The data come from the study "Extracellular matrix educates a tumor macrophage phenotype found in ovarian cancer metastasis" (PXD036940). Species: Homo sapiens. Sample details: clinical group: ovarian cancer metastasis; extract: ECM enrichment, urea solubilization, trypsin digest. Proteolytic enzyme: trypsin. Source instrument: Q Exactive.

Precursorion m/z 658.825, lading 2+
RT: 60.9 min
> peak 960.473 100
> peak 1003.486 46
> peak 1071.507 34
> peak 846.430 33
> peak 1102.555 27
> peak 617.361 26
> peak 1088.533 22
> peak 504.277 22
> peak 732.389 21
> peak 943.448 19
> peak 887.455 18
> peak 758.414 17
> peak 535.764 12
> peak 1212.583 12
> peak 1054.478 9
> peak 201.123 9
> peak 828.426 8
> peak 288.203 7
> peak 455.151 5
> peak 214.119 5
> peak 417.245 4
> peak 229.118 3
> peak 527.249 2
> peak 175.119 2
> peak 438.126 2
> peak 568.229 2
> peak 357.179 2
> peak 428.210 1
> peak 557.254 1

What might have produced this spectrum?
DLQNNDISELR (99%)

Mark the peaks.
175.119: y1; 201.123: a2; 229.118: b2; 288.203: y2; 357.179: b3; 417.245: y3; 504.277: y4; 535.764: y9-H2O^2+; 617.361: y5; 732.389: y6; 828.426: y7-H2O; 846.430: y7; 943.448: y8-NH3; 960.473: y8; 1071.507: y9-NH3; 1088.533: y9

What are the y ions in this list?
y1, y2, y3, y4, y5, y6, y7, y8 and y9.